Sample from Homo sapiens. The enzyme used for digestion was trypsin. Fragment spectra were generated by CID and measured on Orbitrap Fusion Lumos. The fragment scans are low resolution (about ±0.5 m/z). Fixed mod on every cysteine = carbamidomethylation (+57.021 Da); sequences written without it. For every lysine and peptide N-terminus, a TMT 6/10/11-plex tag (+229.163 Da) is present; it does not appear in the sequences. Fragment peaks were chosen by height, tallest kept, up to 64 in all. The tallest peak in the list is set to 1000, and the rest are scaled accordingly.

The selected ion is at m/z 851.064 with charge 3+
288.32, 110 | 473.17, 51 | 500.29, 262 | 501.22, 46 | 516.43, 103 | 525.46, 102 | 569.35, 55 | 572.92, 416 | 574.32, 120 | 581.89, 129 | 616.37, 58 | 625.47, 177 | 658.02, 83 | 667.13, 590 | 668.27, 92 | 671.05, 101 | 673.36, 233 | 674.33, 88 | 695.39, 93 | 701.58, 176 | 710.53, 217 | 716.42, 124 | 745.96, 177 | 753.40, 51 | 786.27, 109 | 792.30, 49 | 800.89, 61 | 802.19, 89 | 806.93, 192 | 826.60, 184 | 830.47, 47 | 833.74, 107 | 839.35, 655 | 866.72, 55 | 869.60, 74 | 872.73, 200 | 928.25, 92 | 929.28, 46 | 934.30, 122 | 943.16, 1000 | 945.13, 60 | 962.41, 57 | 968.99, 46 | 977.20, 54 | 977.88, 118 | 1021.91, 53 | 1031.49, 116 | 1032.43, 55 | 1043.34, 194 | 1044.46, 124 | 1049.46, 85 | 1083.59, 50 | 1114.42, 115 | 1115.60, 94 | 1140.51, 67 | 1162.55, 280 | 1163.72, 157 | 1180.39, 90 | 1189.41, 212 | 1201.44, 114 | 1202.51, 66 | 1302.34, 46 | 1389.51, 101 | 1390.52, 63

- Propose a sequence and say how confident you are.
  * SASVVSSDSISTSADNFS[+79.9663]PDLR [near certain]

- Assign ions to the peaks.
  y8-H3PO4²⁺ = 473.17, y4 = 500.29, y4+i = 501.22, y5-H3PO4 = 569.35, b4 = 574.32, b10²⁺ = 581.89, b11-H2O²⁺ = 616.37, b11²⁺ = 625.47, y5 = 667.13, y5+i = 668.27, b5 = 673.36, b5+i = 674.33, y12²⁺ = 695.39, b13-H2O²⁺ = 710.53, y6-H3PO4 = 716.42, b14-H2O²⁺ = 745.96, y14-H2O²⁺ = 786.27, y7-H3PO4 = 830.47, b16²⁺ = 869.60, y7 = 928.25, y7+i = 929.28, b17²⁺ = 943.16, b8 = 962.41, b18-H3PO4²⁺ = 977.88, b9-H2O = 1031.49, b9-H2O+i = 1032.43, y8 = 1043.34, y8+i = 1044.46, b9 = 1049.46, b20-H3PO4²⁺ = 1083.59, y9 = 1114.42, y9+i = 1115.60, b21-H3PO4²⁺ = 1140.51, b10 = 1162.55, b10+i = 1163.72, b21²⁺ = 1189.41, y10 = 1201.44, y10+i = 1202.51, y12 = 1389.51, y12+i = 1390.52

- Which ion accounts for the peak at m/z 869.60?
  Ion b16²⁺ is the peak at m/z 869.60: the first 16 residues (SASVVSSDSISTSADN), charge 2+.

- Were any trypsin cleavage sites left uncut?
  No.

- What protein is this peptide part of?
  Phosphatidylinositol-3,5-bisphosphate 3-phosphatase MTMR2 (MTMR2, Q13614), residues 41 to 62.